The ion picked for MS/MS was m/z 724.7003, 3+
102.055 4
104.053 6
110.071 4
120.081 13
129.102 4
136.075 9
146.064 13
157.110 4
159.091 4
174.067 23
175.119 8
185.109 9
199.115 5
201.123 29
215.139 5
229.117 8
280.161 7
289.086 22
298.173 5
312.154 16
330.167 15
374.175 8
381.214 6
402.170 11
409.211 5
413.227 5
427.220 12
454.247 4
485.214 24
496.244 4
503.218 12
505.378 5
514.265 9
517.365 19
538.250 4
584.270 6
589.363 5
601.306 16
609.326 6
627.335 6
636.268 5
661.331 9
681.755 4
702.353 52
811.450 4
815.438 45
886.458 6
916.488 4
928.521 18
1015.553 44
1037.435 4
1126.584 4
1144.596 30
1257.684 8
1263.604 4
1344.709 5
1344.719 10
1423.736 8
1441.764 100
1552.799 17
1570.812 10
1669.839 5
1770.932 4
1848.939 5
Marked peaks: 102.06 immonium E | 104.05 immonium M | 110.07 immonium H | 146.06 a(1) | 157.11 y(1)-H2O | 175.12 y(1) | 201.12 int TV | 215.14 int LT | 229.12 int DL | 289.09 b(2) | 312.15 int DLT-H2O | 330.17 int DLT | 374.18 a(3) | 402.17 b(3) | 413.23 y(3) | 427.22 int TVEP | 503.22 b(4) | 584.27 b(5)-H2O | 601.31 y(5) | 627.34 int PSLESL | 702.35 y(6) | 815.44 y(7) | 928.52 y(8) | 1015.55 y(9) | 1126.58 y(10)-H2O | 1144.60 y(10) | 1257.68 y(11) | 1344.71 y(12) | 1441.76 y(13) | 1552.80 y(14)-H2O | 1570.81 y(14) | 1770.93 y(16)
Putative peptide: [+42.0106]-MDLTVEPSLESLITSTTHR
Chance of being right: 99%
Modifications: acetylation on the N-terminus; Chemical formula: C92H154N24O34S; Theoretical neutral mass: 2171.0780 Da; Cleavages seen: 15 of 18; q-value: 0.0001

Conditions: The proteins had been digested by trypsin.